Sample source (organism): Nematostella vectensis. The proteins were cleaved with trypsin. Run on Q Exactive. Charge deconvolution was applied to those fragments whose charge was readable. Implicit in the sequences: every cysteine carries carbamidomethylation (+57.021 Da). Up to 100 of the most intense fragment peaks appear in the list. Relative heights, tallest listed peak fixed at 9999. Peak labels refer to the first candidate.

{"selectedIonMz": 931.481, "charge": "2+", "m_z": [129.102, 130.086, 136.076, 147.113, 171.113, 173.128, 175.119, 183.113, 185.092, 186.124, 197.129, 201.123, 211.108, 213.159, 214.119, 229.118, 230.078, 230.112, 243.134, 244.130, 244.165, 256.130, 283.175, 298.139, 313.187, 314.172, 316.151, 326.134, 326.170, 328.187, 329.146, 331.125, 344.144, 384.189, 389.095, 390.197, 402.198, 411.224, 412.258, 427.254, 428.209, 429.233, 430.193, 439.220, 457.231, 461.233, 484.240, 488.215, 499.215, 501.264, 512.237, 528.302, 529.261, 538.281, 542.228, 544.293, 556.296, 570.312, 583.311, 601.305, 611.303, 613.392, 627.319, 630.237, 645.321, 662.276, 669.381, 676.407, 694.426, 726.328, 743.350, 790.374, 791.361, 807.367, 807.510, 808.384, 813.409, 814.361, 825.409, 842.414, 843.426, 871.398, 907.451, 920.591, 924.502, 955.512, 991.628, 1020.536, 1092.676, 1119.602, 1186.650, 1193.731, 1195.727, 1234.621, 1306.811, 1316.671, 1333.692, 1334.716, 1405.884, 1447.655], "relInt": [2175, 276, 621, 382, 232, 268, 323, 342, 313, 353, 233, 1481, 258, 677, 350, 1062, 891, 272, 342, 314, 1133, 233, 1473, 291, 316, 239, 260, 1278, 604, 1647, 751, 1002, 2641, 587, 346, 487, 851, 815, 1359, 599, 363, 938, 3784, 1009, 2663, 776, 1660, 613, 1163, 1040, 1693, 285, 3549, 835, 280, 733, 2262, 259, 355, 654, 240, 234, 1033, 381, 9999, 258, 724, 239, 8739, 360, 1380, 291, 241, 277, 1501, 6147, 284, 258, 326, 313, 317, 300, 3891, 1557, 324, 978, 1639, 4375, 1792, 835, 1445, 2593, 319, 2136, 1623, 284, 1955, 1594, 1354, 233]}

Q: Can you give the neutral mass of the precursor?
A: Take the m/z, subtract 1.00728, multiply what remains by 2, and you get 1860.947 Da.

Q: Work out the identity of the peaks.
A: 147.113 y1 | 390.197 y3 | 461.233 y4 | 645.321 y6 | 808.384 y7 | 907.451 y8 | 1020.536 y9 | 1119.602 y10 | 1234.621 y11 | 1333.692 y12 | 201.123 b2 | 316.151 b3 | 430.193 b4 | 529.261 b5 | 743.350 b7 | 842.414 b8 | 955.512 b9 | 129.102 y1-H2O | 130.086 y1-NH3 | 244.130 y2-H2O | 790.374 y7-H2O | 791.361 y7-NH3 | 1316.671 y12-NH3 | 183.113 b2-H2O | 298.139 b3-H2O | 512.237 b5-NH3 | 611.303 b6-NH3 | 726.328 b7-NH3 | 825.409 b8-NH3 | 173.128 a2 | 402.198 a4 | 501.264 a5 | 185.092 internal PS | 186.124 internal NV-CO | 213.159 internal VI | 214.119 internal NV | 230.078 internal DN | 256.130 internal PSA | 313.187 internal NVV | 314.172 internal VVD | 328.187 internal DVI | 329.146 internal DNV | 331.125 internal TDN | 384.189 internal PSAQ | 427.254 internal VDVI | 499.215 internal PSAQD | 136.076 imm Y

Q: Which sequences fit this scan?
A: VTDNVVDVIVYPSAQDK
How sure: almost certain

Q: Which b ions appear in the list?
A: b2, b3, b4, b5, b7, b8 and b9.

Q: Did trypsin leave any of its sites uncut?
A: Zero missed sites.